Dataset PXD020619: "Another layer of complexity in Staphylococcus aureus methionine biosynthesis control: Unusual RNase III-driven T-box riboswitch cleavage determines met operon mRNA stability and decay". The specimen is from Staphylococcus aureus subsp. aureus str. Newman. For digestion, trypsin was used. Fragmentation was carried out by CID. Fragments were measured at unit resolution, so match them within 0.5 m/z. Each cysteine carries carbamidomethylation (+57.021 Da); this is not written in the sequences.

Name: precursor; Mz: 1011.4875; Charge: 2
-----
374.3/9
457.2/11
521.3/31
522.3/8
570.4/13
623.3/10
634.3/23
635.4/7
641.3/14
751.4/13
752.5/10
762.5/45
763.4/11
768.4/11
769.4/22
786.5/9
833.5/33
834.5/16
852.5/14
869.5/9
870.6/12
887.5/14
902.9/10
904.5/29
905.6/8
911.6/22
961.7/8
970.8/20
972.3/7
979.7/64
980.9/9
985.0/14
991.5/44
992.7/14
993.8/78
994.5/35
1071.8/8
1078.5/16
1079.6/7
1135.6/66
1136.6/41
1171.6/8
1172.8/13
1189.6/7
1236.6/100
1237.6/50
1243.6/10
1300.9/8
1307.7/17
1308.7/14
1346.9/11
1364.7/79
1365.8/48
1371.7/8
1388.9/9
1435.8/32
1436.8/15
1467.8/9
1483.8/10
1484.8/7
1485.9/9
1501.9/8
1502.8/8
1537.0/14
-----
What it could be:
1) LSNGNTAGATGSSAAQIM[Oxidation]AQR, 0.99
Modifications: oxidation on M18 | Calculated monoisotopic mass: 2020.9596 Da | Precursor mass error: +0.4 ppm | Explained intensity: 70% | Cleavages seen: 14 of 20 | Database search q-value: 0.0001 | Organism: Staphylococcus aureus | Measured neutral mass: 2020.960 Da
What each peak is: y3 (374.3), y4 (521.3), y4 iso1 (522.3), b6-NH3 (570.4), y5 (634.3), y5 iso1 (635.4), b7-NH3 (641.3), y6 (762.5), y6 iso1 (763.4), b9-H2O (768.4), b9-NH3 (769.4), b9 (786.5), y7 (833.5), y7 iso1 (834.5), b10-H2O (869.5), b10 (887.5), y8 (904.5), y8 iso1 (905.6), y19²⁺ (911.6), y9 (991.5), y9 iso1 (992.7), y10 (1078.5), y10 iso1 (1079.6), y11 (1135.6), y11 iso1 (1136.6), b14-H2O (1171.6), b14 (1189.6), y12 (1236.6), y12 iso1 (1237.6), b15-NH3 (1243.6), y13 (1307.7), y13 iso1 (1308.7), y14 (1364.7), y14 iso1 (1365.8), b16-NH3 (1371.7), y15 (1435.8), y15 iso1 (1436.8), b17-H2O (1483.8), b17 (1501.9), b17 iso1 (1502.8)